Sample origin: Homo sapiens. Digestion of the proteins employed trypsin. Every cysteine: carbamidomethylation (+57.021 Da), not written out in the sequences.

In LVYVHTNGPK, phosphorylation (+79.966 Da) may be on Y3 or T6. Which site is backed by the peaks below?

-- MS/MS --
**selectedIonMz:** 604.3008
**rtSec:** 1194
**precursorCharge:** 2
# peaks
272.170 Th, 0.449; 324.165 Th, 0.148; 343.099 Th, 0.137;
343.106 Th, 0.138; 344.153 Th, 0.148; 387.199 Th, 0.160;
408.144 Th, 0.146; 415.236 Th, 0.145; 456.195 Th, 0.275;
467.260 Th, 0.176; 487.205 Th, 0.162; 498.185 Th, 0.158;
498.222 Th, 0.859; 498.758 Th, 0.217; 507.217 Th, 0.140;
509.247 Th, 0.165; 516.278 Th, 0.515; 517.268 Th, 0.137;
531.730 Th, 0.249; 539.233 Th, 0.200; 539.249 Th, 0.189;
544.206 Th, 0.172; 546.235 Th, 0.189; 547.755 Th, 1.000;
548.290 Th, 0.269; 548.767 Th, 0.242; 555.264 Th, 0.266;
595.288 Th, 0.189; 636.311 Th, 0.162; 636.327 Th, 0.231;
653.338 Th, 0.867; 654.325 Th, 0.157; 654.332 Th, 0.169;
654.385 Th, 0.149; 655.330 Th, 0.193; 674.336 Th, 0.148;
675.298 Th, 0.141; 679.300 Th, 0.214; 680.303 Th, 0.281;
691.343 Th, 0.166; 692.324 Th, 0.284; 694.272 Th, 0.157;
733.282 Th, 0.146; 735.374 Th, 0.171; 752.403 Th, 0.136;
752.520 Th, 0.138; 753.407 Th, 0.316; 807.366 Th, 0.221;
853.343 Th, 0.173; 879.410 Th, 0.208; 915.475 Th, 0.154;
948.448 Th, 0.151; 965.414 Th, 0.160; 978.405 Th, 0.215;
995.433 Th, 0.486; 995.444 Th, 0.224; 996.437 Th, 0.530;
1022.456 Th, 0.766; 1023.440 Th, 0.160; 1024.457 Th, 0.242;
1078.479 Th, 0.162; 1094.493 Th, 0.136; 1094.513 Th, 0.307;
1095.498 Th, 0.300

The site turns out to be Y3: LVY[Phospho]VHTNGPK. Y3 fits y_5 at 516.278, y_6 at 653.338 and b_5 at 692.324; the alternative, T6, fails to.

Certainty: 99%
Explained peaks: y_4 at 415.236 | b_3 at 456.195 | y_8^2 at 498.222 | y_5 at 516.278 | y_9-NH3^2 at 539.249 | y_9^2 at 547.755 | b_4 at 555.264 | prec-H2O^2 at 595.288 | y_6-NH3 at 636.311 | y_6 at 653.338 | b_5 at 692.324 | y_7-NH3 at 735.374 | y_7 at 752.403 | y_8-NH3 at 978.405 | y_8 at 995.433 | y_8 M+1 at 996.437 | y_9 at 1094.493